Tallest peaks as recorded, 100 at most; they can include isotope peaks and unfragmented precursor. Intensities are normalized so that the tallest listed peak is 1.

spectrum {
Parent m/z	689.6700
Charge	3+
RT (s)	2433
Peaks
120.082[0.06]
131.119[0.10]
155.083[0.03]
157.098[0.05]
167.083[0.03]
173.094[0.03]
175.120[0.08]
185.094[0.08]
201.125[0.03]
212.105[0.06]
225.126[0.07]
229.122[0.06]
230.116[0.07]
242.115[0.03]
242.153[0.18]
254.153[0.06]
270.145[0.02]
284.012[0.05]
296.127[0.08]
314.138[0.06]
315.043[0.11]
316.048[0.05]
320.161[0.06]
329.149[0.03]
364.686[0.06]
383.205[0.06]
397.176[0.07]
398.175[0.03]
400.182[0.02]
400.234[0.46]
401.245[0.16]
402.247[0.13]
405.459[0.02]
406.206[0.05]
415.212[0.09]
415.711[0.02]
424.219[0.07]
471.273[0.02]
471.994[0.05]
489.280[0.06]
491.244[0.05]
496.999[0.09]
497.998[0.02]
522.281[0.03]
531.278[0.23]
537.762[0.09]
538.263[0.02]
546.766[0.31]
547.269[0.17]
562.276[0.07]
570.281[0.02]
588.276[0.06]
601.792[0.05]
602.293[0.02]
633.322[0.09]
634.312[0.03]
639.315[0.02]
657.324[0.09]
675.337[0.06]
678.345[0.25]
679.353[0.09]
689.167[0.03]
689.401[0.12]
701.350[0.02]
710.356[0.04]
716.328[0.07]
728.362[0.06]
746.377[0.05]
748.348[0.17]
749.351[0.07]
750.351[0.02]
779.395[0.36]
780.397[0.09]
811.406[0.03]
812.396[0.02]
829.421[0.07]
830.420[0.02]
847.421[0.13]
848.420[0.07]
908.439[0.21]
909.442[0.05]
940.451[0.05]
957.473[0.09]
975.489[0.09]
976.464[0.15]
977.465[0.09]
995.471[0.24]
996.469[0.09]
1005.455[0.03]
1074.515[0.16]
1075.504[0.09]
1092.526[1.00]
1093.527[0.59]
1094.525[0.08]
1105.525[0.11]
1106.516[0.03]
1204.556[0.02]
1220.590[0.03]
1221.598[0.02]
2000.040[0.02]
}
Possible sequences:
1. LQSGTTSATQPSETFMPQR (99%)
Mods: none | Chemical formula: C86H139N25O32S | Monoisotopic mass: 2065.9739 Da | Matched intensity: 68% | Source protein: T-box transcription factor TBX15 (TBX15, Q96SF7) | Residues: 424-442 | Taxon: Homo sapiens | Order not shown by the fragments: L1-Q2, S3-S7, P17-Q18
Explained peaks:
y1 175.120
y3 400.234
y4 531.278
y5 678.345
y6 779.395
y7 908.439
y8 995.471
y9 1092.526
y9^2 546.766
y10 1220.590
b2 242.153
b7 675.337
b8 746.377
b9 847.421
b10 975.489
y3-NH3 383.205
y9-H2O 1074.515
y9-NH3 1075.504
y9-H2O^2 537.762
y10-H2O^2 601.792
b2-NH3 225.126
b7-H2O 657.324
b8-H2O 728.362
b9-H2O 829.421
b10-H2O 957.473
int. AT-H2O 155.083
int. PS-CO 157.098
int. PS-H2O 167.083
int. AT 173.094
int. PS 185.094
int. TQ-H2O 212.105
int. TQ 230.116
int. PSE-H2O 296.127
int. PSE 314.138
immonium F 120.082
y9-H2O^2+i 538.263
y9^2+i 547.269
y10-H2O^2+i 602.293
y5+i 679.353
y6+i 780.397
b9-H2O+i 830.420
b9+i 848.420
y7+i 909.442
y8+i 996.469
y9+i 1093.527
y9+2i 1094.525
y10+i 1221.598

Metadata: Species: Homo sapiens. Protein digestion was performed with trypsin. Method used for fragmentation: HCD.